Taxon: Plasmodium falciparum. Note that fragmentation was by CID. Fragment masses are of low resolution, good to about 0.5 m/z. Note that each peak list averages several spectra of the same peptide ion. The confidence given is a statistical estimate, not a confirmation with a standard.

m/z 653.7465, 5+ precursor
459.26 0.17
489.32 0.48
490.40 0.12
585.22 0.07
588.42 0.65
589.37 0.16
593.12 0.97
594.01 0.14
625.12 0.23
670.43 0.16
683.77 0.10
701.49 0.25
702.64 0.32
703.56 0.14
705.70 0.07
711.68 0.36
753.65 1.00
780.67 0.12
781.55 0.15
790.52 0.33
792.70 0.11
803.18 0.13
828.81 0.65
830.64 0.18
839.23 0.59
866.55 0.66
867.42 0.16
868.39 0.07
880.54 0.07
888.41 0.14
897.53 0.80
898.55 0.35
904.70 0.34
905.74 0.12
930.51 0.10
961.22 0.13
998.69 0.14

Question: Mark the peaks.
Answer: 897.53 [b9], 866.55 [y22 3+], 828.81 [y21 3+], 588.42 [y5], 839.23 [b16 2+], 489.32 [y4], 711.68 [y18 3+], 898.55 [b9 iso1], 904.70 [b17 2+], 790.52 [y20 3+], 701.49 [y6], 625.12 [b12 2+], 830.64 [y7 or b16-NH3 2+], 459.26 [b5], 589.37 [y5 iso1], 781.55 [b15 2+], 961.22 [b18 2+], 490.40 [y4 iso1], 683.77 [b19 3+], 880.54 [b9-NH3]

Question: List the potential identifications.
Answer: KGSGEPLIDVHDLISDMIKKEEELVEVNK - almost certain, 99%

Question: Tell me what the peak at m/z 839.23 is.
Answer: The signal at m/z 839.23 is annotated b16 2+: the first 16 residues (KGSGEPLIDVHDLISD), charge 2+.

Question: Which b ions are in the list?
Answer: b5, b9, b12, b15, b16, b17, b18 and b19.

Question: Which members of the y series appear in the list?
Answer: y4, y5, y6, y18, y20, y21 and y22.